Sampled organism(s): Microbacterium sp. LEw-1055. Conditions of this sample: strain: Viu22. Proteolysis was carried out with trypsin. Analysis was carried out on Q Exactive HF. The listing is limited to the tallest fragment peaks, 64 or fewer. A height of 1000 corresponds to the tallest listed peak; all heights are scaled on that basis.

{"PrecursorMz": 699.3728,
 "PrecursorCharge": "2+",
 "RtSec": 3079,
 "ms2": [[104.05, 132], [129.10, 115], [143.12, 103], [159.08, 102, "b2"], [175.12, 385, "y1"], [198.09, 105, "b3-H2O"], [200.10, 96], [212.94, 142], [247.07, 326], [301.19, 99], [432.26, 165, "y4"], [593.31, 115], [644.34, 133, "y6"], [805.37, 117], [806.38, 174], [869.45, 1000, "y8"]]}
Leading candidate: ASGITVPQPDGTVR
Confidence: 90%
PTMs: none
Elemental formula: C59H100N18O21
Calculated monoisotopic mass: 1396.7310 Da
Mass error: +0.0 ppm
Residues the ladder does not order: A1-S2, G3-V6, P7-Q8, P9-D10, G11-V13